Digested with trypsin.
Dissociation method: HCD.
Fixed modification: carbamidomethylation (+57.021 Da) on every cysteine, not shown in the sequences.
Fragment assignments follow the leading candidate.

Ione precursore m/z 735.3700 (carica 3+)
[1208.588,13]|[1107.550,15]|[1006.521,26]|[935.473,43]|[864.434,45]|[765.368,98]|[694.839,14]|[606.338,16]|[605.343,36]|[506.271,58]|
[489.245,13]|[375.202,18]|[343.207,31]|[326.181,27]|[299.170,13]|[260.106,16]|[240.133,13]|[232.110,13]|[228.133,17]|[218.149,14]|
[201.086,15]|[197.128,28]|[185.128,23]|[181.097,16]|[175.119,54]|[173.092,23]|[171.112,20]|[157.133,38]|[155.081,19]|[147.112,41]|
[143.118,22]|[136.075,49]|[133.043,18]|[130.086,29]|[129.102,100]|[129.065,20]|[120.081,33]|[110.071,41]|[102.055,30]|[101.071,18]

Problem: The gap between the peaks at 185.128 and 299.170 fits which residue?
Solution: The separation is 114.042, consistent with asparagine (N) at residue mass 114.043.

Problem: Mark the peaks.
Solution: imm(H) = 110.07 | imm(C(cam)) = 133.04 | imm(Y) = 136.08 | GI-CO internal = 143.12 | TA-H2O internal = 155.08 | a2 = 157.13 | GI internal = 171.11 | TA internal = 173.09 | y1 = 175.12 | b2 = 185.13 | LN internal = 228.13 | VC-CO internal = 232.11 | VC internal = 260.11 | b3 = 299.17 | y3-NH3 = 326.18 | y3 = 343.21 | y4-NH3 = 489.25 | y4 = 506.27 | y5 = 605.34 | y6 = 765.37 | y7 = 864.43 | y8 = 935.47 | y9 = 1006.52 | y10 = 1107.55 | y11 = 1208.59

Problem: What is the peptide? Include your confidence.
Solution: ALNM(ox)HDKGITTAAVCVYPAR
Assignment confidence: 0.99
Close rivals: none close